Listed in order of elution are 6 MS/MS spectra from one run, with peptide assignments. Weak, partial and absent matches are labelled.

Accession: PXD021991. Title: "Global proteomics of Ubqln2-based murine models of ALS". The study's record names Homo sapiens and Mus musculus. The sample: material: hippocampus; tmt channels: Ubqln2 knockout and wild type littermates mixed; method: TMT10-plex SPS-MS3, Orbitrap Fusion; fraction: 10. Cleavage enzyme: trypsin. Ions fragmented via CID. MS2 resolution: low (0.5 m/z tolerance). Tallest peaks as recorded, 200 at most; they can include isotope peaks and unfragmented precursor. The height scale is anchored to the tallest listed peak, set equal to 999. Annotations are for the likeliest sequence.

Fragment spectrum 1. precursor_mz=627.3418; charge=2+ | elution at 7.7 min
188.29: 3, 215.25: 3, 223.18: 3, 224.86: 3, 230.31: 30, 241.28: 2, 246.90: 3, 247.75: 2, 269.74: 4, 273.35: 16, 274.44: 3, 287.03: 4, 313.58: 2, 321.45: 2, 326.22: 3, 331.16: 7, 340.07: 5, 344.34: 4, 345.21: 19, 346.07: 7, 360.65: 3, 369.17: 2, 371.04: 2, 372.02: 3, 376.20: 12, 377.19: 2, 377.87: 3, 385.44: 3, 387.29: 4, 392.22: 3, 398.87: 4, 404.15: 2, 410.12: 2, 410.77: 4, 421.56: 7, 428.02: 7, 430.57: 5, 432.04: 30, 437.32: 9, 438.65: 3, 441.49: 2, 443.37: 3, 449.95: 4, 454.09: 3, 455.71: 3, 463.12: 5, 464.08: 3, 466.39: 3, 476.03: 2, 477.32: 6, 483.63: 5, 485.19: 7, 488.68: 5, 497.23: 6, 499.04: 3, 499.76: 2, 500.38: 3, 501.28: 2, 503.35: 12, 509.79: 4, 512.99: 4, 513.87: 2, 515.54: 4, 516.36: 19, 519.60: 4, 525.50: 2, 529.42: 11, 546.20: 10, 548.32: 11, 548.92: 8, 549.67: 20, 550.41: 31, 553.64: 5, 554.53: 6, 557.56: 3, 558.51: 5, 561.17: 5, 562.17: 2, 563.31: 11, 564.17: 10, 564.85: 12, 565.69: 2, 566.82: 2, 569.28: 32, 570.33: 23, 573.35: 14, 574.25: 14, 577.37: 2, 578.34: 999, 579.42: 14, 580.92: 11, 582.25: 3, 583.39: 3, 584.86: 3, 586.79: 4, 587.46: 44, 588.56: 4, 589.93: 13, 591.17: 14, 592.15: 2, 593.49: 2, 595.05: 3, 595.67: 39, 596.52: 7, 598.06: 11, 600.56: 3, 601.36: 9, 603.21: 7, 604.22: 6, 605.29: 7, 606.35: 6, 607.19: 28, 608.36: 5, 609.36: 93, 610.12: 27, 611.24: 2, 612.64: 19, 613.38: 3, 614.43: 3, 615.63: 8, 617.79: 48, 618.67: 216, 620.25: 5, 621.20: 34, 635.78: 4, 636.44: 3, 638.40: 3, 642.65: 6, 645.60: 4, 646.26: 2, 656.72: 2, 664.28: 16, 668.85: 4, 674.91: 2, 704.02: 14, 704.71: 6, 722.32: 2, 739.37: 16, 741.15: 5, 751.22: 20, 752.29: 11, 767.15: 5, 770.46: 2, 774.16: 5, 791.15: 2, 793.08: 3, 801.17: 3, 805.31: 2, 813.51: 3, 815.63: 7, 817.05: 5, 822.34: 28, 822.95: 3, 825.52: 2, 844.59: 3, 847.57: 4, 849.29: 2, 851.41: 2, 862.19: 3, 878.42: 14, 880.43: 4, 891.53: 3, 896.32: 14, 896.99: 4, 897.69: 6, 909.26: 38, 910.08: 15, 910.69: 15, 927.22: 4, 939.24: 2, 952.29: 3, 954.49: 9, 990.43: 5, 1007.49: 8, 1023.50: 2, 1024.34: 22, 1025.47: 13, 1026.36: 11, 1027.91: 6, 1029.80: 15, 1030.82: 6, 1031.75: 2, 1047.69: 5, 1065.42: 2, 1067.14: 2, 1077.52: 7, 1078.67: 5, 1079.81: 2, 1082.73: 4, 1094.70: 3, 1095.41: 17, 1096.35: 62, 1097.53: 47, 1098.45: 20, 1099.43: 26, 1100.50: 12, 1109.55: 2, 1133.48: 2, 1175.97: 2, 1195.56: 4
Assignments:
751.22 y5
822.34 y6 +A
909.26 y7 +S
432.04 b2 +[+229.1629]-DS
752.29 y5 M+1
910.08 y7 M+1
Potential peptides:
1. [+229.1629]-DSASNSSK[+229.1629] (good)
Elemental formula: C45[13C]8H90N12[15N]2O20; Matched intensity: 5%; Bond coverage: 3 of 7; Protein match: Serine/threonine-protein kinase ULK2 (Ulk2, Q9QY01); Residues: 337-344

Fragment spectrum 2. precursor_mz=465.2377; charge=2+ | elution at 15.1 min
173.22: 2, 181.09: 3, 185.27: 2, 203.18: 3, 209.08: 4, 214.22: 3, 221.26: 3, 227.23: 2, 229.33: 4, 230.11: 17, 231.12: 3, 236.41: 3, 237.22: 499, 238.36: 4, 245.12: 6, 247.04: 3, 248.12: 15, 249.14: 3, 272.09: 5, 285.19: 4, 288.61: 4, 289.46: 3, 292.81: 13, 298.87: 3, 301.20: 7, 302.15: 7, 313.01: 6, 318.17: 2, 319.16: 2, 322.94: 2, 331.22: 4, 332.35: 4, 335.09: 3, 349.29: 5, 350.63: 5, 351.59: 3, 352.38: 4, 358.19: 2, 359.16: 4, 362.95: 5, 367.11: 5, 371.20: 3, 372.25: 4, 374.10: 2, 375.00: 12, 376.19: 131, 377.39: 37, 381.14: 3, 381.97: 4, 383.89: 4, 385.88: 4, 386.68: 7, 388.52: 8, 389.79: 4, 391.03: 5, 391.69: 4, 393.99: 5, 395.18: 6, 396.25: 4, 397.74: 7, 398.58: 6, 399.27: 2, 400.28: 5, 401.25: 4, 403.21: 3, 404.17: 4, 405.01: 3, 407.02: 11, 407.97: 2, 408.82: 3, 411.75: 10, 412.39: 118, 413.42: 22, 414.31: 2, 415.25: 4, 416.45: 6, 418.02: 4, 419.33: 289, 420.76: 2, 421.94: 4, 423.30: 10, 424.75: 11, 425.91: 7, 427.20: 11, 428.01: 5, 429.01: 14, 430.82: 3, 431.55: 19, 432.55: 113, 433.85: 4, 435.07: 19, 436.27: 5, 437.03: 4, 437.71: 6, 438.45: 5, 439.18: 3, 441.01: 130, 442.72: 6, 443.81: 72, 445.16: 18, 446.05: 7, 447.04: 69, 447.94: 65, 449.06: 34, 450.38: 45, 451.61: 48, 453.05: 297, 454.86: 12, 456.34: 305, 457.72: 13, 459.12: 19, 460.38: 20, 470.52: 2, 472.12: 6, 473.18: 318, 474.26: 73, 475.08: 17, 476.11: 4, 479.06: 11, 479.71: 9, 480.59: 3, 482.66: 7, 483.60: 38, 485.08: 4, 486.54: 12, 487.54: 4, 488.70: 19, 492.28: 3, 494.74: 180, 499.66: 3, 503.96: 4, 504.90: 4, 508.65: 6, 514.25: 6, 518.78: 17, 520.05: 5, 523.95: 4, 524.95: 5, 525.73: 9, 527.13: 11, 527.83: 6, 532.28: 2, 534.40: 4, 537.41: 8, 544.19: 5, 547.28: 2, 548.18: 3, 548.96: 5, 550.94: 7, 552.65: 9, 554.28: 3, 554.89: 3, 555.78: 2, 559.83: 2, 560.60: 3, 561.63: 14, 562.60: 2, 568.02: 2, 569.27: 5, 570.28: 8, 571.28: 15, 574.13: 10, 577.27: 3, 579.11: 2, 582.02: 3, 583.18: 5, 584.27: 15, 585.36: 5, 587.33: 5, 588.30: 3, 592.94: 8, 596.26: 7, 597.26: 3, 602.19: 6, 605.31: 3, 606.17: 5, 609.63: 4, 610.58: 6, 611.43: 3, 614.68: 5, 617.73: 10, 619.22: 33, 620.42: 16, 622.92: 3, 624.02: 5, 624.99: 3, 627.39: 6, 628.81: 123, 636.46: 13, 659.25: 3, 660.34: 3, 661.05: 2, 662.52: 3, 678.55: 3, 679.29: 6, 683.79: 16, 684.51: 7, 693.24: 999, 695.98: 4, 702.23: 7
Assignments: nothing assigned
Potential peptides: unassigned

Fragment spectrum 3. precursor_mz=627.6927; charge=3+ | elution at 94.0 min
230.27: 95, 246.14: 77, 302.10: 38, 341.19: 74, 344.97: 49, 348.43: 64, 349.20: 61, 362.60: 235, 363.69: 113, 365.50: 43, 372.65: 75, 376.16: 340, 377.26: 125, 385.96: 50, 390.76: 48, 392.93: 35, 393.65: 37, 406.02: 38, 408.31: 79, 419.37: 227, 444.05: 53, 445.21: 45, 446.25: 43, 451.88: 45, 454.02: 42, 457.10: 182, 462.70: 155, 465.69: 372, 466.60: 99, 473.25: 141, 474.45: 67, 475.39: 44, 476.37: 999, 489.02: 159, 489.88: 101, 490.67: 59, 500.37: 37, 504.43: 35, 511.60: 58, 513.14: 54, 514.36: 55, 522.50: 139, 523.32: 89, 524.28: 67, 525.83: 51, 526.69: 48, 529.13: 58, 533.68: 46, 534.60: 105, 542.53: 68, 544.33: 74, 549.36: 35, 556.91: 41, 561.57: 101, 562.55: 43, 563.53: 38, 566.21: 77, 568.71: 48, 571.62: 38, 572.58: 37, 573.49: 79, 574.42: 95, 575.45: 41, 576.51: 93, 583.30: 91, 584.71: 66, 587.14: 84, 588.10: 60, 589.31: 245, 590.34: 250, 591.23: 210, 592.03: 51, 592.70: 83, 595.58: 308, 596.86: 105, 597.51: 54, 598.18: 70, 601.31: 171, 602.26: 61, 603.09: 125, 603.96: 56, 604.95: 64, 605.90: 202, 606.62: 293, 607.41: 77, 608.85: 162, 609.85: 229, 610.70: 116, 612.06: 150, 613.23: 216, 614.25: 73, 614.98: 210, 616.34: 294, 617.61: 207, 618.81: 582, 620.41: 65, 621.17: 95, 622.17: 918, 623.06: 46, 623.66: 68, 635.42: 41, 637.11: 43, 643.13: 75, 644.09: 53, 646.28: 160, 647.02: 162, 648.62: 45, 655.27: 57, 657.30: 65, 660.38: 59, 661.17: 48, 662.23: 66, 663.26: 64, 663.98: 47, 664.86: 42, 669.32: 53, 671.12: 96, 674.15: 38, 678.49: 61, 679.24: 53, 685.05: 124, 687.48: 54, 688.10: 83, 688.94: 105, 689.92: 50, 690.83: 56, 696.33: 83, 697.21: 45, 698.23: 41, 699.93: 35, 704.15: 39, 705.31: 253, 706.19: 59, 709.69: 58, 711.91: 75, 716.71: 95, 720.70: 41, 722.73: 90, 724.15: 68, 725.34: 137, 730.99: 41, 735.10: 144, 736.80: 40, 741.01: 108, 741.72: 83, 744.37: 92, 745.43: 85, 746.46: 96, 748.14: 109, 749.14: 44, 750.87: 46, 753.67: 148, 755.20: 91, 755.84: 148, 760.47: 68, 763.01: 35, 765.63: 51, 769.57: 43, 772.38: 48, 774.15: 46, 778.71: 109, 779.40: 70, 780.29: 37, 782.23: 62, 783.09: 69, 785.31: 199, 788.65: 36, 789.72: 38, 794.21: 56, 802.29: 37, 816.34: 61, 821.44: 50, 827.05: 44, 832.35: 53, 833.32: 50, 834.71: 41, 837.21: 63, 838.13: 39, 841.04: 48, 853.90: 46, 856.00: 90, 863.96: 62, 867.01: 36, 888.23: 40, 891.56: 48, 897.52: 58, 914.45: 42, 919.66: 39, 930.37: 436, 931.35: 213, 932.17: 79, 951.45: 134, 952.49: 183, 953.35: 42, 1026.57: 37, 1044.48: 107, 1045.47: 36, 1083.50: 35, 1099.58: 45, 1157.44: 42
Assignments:
376.16 y1 +K[+229.1629]
590.34 y3 +TL
705.31 y4 +D
930.37 y6 +PQ
465.69 y6++
1044.48 y7 +N
587.14 b3 +[+229.1629]-YPP
362.60 b4++ +H
419.37 b5++ +L
951.45 b6 +N
476.37 b6++
646.28 b9++ +PQD
696.33 y10++ or a4
377.26 y1 M+1
706.19 y4 M+1
931.35 y6 M+1
1045.47 y7 M+1
Potential peptides:
1. [+229.1629]-YPPHLNPQDTLK[+229.1629] (good)
Elemental formula: C81[13C]8H139N19[15N]2O23; Matched intensity: 21%; Bond coverage: 7 of 11

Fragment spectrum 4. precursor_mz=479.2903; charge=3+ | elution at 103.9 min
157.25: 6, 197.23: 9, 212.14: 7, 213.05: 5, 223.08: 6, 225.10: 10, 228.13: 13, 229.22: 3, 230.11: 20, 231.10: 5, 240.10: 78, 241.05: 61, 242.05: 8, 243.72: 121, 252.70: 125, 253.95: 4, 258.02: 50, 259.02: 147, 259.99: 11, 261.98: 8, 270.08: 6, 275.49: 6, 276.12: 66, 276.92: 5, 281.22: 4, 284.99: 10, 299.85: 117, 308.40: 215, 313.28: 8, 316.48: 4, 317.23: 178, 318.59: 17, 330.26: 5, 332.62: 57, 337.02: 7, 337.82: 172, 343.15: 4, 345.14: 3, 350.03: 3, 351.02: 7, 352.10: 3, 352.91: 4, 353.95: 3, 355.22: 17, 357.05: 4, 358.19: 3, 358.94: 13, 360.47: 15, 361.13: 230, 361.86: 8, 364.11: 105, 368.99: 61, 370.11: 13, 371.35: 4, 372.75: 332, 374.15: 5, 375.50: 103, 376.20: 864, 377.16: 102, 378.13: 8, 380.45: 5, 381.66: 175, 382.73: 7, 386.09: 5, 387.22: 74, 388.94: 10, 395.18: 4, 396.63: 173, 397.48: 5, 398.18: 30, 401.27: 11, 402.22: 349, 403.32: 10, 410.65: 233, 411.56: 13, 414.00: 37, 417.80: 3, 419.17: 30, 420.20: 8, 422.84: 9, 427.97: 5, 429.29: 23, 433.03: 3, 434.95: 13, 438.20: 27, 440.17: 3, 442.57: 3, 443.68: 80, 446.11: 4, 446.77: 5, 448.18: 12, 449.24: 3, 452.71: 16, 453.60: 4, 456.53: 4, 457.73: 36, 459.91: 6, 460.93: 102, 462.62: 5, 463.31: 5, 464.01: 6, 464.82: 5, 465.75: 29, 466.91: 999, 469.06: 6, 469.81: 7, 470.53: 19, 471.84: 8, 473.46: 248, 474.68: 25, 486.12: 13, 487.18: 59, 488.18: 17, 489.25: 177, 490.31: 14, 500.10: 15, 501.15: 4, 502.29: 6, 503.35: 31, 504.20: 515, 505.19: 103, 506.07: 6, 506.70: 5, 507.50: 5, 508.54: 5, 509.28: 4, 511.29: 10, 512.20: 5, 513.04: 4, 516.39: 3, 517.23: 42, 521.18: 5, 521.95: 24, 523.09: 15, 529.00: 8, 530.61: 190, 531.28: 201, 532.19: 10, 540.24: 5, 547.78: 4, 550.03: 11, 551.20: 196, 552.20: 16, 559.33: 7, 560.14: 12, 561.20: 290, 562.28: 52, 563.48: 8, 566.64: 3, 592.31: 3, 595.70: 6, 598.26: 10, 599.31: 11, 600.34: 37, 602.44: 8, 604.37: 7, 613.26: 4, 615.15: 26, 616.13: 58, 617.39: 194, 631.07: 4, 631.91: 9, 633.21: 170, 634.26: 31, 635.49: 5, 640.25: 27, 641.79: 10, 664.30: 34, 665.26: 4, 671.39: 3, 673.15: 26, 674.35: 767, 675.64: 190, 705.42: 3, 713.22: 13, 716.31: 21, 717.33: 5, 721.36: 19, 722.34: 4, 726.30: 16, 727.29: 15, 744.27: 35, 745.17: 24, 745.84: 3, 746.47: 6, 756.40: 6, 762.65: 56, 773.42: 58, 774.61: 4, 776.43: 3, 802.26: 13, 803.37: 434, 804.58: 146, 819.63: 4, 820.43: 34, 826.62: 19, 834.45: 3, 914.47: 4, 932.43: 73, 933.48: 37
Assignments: nothing assigned
Potential peptides: no peptide assigned

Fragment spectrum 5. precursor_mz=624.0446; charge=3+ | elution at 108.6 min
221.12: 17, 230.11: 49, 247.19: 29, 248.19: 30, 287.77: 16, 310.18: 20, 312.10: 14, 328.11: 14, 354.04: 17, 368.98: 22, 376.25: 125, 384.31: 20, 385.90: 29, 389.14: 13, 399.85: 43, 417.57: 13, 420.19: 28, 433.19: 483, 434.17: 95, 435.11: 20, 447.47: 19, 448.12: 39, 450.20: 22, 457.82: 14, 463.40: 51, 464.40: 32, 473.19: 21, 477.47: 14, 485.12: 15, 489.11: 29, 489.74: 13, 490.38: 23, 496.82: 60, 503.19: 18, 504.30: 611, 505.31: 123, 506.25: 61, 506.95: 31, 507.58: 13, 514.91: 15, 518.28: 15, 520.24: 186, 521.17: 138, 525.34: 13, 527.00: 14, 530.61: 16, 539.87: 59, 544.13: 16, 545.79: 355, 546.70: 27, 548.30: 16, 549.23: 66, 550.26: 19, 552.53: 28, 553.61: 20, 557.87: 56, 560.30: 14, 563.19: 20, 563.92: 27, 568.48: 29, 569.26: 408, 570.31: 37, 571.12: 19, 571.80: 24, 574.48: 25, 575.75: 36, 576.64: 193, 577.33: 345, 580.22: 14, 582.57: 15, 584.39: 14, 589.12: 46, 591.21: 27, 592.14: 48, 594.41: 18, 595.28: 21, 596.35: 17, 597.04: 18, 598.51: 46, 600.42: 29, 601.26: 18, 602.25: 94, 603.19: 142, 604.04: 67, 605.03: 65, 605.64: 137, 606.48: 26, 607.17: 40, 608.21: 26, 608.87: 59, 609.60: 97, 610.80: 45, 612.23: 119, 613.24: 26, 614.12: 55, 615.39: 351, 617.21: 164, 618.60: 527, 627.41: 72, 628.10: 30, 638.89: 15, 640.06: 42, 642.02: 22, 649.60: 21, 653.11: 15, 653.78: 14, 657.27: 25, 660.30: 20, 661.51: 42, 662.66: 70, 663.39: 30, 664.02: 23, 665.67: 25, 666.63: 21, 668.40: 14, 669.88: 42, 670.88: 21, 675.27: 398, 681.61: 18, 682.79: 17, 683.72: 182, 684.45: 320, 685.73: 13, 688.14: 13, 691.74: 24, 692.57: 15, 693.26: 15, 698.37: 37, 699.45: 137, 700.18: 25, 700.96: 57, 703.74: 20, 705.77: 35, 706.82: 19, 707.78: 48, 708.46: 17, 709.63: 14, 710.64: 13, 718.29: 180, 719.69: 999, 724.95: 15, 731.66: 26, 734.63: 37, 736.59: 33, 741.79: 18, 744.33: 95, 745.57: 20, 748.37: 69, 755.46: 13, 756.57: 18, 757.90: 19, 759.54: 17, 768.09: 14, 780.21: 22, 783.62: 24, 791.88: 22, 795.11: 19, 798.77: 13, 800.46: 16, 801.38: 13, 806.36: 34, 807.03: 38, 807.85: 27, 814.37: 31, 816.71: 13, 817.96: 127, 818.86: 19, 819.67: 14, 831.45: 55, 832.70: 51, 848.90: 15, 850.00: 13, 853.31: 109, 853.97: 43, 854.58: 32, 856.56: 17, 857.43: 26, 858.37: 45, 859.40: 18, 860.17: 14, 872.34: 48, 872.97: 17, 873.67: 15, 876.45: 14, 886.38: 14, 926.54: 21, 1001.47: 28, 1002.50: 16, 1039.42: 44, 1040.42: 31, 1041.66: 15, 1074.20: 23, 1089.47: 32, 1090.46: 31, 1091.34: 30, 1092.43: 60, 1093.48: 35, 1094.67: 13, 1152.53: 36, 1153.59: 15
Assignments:
376.25 y1 +K[+229.1629]
433.19 y2 +G
504.30 y3 +A
617.21 y4 +L
718.29 y5 +T
831.45 y6 +L
1039.42 b8
520.24 b8++
1152.53 b9 +L
577.33 b9++
683.72 b11++ +TL
719.69 b12++ +A
434.17 y2 M+1
505.31 y3 M+1
1040.42 b8 M+1
1153.59 b9 M+1
Potential peptides:
1. [+229.1629]-RPGEEGAILTLAGK[+229.1629] (good)
Elemental formula: C77[13C]8H146N20[15N]2O24; Matched intensity: 31%; Bond coverage: 6 of 13

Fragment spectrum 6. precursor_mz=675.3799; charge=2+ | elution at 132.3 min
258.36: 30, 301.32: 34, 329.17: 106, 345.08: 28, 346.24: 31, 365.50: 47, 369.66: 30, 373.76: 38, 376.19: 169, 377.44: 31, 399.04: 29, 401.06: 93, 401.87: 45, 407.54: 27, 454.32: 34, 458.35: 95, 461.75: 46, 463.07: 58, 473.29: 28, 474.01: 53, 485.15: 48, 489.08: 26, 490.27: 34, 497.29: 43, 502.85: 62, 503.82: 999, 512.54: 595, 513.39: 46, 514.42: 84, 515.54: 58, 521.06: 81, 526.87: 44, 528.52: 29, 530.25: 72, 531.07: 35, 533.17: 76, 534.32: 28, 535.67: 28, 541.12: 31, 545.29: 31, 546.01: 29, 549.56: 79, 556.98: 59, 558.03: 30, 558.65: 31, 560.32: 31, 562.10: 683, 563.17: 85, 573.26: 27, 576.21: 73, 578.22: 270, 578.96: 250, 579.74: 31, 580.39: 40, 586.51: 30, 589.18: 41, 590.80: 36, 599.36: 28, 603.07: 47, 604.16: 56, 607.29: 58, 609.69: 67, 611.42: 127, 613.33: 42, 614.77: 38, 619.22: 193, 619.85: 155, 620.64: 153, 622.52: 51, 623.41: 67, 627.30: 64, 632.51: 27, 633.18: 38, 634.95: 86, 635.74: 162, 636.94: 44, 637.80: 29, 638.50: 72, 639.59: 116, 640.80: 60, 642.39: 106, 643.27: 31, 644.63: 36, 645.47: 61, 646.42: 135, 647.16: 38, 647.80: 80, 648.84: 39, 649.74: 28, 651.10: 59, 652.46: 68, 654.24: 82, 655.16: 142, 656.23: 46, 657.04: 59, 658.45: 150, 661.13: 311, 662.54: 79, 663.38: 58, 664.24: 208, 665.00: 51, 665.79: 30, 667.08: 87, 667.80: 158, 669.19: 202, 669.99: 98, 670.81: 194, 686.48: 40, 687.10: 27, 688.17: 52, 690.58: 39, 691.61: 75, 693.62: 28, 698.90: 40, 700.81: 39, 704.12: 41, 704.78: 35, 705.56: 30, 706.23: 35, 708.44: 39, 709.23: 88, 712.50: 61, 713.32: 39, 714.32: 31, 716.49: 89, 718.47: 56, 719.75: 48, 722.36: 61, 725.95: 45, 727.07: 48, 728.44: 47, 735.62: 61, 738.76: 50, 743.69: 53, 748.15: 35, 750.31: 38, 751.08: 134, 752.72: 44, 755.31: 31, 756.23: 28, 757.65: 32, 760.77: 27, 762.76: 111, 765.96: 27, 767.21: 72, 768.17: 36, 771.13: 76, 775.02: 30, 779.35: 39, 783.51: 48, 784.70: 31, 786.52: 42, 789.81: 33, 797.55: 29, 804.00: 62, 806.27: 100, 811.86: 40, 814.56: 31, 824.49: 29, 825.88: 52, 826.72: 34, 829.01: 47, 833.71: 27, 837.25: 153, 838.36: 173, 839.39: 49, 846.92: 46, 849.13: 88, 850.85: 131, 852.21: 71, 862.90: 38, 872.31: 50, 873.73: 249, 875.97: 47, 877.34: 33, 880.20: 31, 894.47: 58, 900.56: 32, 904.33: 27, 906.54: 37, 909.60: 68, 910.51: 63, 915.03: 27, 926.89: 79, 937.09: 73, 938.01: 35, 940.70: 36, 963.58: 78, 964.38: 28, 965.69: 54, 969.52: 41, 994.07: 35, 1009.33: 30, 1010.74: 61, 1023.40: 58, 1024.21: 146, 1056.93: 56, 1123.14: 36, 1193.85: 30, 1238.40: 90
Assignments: nothing assigned
Potential peptides: unknown